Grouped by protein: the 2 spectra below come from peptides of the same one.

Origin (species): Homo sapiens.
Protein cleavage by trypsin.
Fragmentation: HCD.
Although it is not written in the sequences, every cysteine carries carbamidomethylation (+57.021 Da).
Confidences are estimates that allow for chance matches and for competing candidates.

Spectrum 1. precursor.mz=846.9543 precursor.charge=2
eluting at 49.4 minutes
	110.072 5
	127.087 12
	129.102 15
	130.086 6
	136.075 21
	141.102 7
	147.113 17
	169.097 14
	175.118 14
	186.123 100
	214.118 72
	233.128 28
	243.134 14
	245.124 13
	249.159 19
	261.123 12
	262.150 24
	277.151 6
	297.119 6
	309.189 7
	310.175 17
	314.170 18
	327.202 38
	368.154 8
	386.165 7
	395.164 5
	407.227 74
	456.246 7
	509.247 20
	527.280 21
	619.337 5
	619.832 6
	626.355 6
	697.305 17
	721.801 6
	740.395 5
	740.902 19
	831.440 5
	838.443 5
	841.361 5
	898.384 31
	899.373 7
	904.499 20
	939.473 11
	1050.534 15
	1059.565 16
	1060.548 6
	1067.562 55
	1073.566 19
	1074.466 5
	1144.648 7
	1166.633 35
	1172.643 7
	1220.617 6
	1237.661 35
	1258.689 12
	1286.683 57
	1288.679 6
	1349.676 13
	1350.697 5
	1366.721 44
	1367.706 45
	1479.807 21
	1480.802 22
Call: NVIEAVYNRLNPYK - very high
Ions assigned: {"a2": 186.123, "y3": 407.227, "b2": 214.118, "b11": 1286.683, "y8": 1067.562, "y11": 1366.721, "b3": 327.202, "y10": 1237.661, "y9": 1166.633, "internal-PY-CO": 233.128, "y12 isotope": 1480.802, "b5": 527.280, "imm(Y)": 136.075, "y12": 1479.807, "y7": 904.499, "internal-IEA": 314.170, "y1": 147.113, "y2": 310.175, "b9": 1059.565, "y1-H2O": 129.102, "y8-NH3": 1050.534, "internal-IE": 243.134, "y11-NH3": 1349.676, "internal-PY": 261.123, "a11": 1258.689, "b4": 456.246, "b10": 1172.643, "a10": 1144.648, "b3-H2O": 309.189, "y1-NH3": 130.086, "b6": 626.355, "prec-NH3(2+)": 838.443, "y12(2+)": 740.395, "y10(2+)": 619.337}

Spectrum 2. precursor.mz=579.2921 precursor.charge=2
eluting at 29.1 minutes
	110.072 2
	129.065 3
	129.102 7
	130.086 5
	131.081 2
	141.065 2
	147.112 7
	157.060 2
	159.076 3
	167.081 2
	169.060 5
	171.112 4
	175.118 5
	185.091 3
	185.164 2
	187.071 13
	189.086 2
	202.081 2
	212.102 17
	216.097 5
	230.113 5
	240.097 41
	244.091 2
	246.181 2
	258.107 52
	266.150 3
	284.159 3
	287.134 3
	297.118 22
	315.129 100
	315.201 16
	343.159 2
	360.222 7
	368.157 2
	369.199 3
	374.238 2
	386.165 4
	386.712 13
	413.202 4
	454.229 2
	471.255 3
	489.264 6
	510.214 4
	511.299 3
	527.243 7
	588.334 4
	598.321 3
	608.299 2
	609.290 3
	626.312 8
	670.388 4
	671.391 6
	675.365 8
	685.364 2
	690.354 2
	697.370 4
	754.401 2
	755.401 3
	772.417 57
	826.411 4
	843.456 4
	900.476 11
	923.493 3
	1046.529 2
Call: [+42.0106]-GSAGAPSVENVK - very high
Ions assigned: {"b4": 315.129, "y7": 772.417, "b3": 258.107, "b3-H2O": 240.097, "b4-H2O": 297.118, "b2": 187.071, "y7(2+)": 386.712, "y9": 900.476, "internal-PSVENV": 626.312, "y6": 675.365, "y3": 360.222, "internal-PSVEN": 527.243, "y1": 147.112, "y1-H2O": 129.102, "y4": 489.264, "b2-H2O": 169.060, "internal-SAG": 216.097, "a3": 230.113, "y1-NH3": 130.086, "internal-PSVE": 413.202, "y5": 588.334, "y8": 843.456, "b5": 386.165, "y4-H2O": 471.255, "internal-AG": 129.065, "internal-PS": 185.091, "internal-PSV-H2O": 266.150, "internal-PSV": 284.159, "a2": 159.076, "a4": 287.134, "y7-H2O": 754.401, "internal-PS-H2O": 167.081, "internal-EN": 244.091, "internal-VEN": 343.159, "b5-H2O": 368.157, "y2": 246.181}

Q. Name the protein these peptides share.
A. Protein phosphatase 1A (PPM1A, P35813).

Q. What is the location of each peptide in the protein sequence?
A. GSAGAPSVENVK (87-98), NVIEAVYNRLNPYK (356-369).

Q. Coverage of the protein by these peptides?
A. Sequence coverage: 26/382 residues, 7%.